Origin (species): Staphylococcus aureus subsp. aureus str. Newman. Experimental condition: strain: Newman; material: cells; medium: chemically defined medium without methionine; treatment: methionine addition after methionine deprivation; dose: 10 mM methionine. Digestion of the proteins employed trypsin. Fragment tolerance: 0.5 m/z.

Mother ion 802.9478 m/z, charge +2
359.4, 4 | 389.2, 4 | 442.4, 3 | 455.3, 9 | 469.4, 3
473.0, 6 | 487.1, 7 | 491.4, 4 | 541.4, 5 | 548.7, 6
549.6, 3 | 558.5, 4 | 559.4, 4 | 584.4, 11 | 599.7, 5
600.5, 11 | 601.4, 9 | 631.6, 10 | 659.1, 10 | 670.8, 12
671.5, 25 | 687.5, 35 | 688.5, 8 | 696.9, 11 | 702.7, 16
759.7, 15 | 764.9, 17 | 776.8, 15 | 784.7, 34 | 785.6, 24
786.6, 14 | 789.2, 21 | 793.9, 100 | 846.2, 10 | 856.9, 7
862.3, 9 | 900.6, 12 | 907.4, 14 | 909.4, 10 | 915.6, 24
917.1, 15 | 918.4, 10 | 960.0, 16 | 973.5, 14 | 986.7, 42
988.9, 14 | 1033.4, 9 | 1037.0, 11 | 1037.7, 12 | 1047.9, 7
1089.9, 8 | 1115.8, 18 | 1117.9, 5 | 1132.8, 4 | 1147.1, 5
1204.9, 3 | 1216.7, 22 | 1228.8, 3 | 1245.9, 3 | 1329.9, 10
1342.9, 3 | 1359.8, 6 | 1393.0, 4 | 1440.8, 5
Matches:
1. QFLTEADISIQLVK (confidence 0.99)
Molecular formula: C73H121N17O23
Cleavages seen: 9 of 13
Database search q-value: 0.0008
From protein: Uncharacterized protein (NWMN_0115, A0A0H3K6D1)
Position in protein: 61-74
Protein's organism: Staphylococcus aureus
Observed mass: 1603.881 Da
Peaks accounted for: y3+ = 359.4 | y5+ = 600.5 | y6+ = 687.5 | y8+ = 915.6 | y9+ = 986.7 | y10+ = 1115.8 | y10++ = 558.5 | y11+ = 1216.7 | y12+ = 1329.9 | b3+ = 389.2 | b8+ = 918.4 | b12+ = 1359.8 | y4-H2O+ = 469.4 | b11-H2O+ = 1228.8 | b12-NH3+ = 1342.9 | b13-H2O+ = 1440.8 | precursor-H2O++ = 793.9 | y6+ isotope = 688.5